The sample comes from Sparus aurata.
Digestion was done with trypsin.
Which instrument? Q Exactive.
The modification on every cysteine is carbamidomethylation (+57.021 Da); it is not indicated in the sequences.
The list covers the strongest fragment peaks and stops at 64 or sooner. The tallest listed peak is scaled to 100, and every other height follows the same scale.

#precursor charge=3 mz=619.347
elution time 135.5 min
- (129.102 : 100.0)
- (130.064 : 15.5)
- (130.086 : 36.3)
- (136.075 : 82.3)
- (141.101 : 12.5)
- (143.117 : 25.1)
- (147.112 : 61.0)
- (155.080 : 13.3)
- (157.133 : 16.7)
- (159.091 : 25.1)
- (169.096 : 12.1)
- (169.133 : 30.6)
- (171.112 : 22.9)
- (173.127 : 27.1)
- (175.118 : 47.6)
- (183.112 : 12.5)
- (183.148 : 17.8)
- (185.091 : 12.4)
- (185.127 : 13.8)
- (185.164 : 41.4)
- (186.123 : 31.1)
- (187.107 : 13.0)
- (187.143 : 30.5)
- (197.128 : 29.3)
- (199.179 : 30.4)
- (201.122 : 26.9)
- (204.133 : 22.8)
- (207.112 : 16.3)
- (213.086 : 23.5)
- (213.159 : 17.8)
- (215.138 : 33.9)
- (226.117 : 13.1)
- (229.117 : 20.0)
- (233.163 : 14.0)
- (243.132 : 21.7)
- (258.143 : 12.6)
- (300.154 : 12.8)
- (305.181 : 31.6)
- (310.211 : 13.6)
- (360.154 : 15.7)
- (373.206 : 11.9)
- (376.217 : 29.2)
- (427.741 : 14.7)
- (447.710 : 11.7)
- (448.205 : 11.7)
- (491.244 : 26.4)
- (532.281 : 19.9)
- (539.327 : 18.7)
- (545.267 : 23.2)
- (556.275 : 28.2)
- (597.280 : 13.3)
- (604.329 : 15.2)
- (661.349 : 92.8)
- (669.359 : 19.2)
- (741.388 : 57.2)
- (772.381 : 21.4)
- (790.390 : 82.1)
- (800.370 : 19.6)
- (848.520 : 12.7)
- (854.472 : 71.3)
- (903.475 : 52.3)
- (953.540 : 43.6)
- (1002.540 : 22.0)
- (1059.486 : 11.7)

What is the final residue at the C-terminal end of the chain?
Lysine, symbol K.

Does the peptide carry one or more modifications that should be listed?
No.

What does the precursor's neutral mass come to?
Take the m/z, subtract 1.00728, multiply what remains by 3, and you get 1855.019 Da.

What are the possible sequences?
GKPDFPVIVIEGLDATGK (prob. 90%)

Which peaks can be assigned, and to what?
129.102 = y1-H2O; 130.086 = y1-NH3; 143.117 = int. GL-CO; 147.112 = y1; 169.096 = b2-NH3; 169.133 = int. PV-CO; 171.112 = int. GL; 185.091 = int. PD-CO; 185.164 = int. VI-CO; 186.123 = b2; 187.107 = y2-NH3; 197.128 = int. PV; 201.122 = int. LD-CO; 204.133 = y2; 213.086 = int. PD; 213.159 = int. VI; 215.138 = int. IE-CO; 229.117 = int. LD; 243.132 = int. IE; 300.154 = int. IEG; 305.181 = y3; 310.211 = int. PVI; 360.154 = int. PDF; 376.217 = y4; 427.741 = b8 2+; 491.244 = y5; 545.267 = b5; 556.275 = int. PDFPV; 604.329 = y6; 661.349 = y7; 669.359 = int. PDFPVI; 741.388 = b7; 772.381 = y8-H2O; 790.390 = y8; 854.472 = b8; 903.475 = y9; 953.540 = b9; 1002.540 = y10

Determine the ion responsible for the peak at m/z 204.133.
For m/z 204.133, the assignment is y2: the last 2 residues (GK), charge 1+.

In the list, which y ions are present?
y1, y2, y3, y4, y5, y6, y7, y8, y9 and y10.